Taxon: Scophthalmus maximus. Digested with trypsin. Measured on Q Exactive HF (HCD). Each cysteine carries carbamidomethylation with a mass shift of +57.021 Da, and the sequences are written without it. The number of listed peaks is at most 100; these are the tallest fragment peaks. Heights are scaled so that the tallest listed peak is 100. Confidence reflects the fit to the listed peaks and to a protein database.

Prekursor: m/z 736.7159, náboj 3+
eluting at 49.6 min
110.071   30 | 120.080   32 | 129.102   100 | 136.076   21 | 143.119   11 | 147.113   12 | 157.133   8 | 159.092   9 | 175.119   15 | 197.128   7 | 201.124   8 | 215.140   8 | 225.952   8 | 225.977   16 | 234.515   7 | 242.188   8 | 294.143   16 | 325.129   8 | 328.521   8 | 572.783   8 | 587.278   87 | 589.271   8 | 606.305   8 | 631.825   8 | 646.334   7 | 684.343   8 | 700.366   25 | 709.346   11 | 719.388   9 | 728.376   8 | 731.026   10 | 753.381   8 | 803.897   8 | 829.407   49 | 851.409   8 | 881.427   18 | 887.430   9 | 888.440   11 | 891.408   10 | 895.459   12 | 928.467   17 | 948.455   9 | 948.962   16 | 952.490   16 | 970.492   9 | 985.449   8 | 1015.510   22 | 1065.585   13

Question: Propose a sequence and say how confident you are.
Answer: ALKPPCDLGLQSVEIPGEER
Probability correct: 0.99
Other possibilities: none in contention

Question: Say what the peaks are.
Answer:
175.119  y_1
587.278  y_5
294.143  y_5++
700.366  y_6
829.407  y_7
928.467  y_8
1015.510  y_9
851.409  y_15++
948.455  y_17++
895.459  b_8
952.490  b_9
1065.585  b_10
891.408  y_16-NH3++
197.128  b_4-NH3++
631.825  b_12-H2O++
157.133  a_2
731.026  prec-NH3+++
242.188  int LK
948.962  y_17++ 13C